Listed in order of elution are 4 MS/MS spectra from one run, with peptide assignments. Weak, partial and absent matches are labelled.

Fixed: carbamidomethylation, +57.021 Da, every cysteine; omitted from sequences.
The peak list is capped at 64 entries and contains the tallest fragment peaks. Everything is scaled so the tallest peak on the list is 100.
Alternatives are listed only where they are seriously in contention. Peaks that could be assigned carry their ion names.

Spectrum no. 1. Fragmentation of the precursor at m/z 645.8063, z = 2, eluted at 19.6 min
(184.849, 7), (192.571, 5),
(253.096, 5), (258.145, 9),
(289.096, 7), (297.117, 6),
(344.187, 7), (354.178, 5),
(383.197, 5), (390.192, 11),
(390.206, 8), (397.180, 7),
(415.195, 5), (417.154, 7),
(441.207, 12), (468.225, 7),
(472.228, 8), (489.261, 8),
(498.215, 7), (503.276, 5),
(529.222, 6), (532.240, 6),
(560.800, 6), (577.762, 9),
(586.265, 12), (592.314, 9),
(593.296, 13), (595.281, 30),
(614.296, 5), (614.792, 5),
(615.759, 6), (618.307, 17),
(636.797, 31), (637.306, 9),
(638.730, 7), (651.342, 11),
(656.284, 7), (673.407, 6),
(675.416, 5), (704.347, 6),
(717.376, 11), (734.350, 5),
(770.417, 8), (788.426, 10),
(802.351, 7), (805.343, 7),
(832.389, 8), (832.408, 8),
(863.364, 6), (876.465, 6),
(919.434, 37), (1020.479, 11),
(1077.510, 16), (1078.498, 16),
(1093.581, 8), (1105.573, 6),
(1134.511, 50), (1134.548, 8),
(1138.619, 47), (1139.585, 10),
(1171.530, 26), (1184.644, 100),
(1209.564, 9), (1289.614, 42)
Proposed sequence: no peptide assigned

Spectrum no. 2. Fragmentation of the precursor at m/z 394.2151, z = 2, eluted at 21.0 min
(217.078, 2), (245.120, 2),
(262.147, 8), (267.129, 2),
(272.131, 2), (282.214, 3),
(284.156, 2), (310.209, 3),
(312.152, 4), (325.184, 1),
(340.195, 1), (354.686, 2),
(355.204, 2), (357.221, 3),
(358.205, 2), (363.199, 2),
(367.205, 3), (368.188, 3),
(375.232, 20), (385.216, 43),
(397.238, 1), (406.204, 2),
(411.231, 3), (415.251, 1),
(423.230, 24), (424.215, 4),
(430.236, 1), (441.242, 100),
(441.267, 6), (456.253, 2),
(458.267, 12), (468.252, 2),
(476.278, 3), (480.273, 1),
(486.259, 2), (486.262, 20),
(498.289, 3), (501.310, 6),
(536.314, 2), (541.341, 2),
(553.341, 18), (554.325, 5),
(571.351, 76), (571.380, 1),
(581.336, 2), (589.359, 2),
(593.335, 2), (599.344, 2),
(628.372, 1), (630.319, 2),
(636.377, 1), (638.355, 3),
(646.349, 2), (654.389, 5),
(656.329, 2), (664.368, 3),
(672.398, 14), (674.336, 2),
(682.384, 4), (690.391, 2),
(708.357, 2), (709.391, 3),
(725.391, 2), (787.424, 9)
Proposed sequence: unassigned

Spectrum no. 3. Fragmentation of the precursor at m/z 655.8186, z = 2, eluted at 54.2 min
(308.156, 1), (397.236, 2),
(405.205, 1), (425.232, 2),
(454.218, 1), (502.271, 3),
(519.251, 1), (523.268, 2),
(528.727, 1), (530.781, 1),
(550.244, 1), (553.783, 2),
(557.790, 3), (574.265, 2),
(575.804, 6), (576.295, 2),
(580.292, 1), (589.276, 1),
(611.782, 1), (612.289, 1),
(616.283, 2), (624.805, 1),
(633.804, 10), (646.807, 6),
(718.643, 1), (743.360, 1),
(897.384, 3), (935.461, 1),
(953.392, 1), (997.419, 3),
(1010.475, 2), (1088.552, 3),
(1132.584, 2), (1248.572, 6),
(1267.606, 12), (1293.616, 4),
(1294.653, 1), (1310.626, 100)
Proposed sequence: none found

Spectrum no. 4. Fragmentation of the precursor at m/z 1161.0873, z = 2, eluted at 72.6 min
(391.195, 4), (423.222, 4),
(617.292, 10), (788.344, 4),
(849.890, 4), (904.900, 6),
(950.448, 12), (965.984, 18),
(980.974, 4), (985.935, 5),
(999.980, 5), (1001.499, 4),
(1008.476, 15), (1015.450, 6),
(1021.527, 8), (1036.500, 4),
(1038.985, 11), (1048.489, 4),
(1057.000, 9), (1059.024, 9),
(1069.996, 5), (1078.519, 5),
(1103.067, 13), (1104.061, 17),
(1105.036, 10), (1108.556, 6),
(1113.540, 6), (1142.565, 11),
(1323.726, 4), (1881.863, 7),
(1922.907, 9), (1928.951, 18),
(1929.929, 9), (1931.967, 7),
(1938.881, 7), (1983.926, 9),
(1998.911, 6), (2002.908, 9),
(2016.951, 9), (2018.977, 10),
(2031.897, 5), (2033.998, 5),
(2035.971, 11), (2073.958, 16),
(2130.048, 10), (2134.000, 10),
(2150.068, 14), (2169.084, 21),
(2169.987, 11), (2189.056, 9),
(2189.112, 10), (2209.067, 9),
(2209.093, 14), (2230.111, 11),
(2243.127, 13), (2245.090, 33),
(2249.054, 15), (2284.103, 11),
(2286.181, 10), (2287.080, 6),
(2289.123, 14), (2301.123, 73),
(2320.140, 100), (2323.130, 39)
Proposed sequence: no peptide assigned

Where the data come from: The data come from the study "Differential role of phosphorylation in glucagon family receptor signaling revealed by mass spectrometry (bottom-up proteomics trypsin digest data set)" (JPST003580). The sample was taken from Homo sapiens. Digested with trypsin.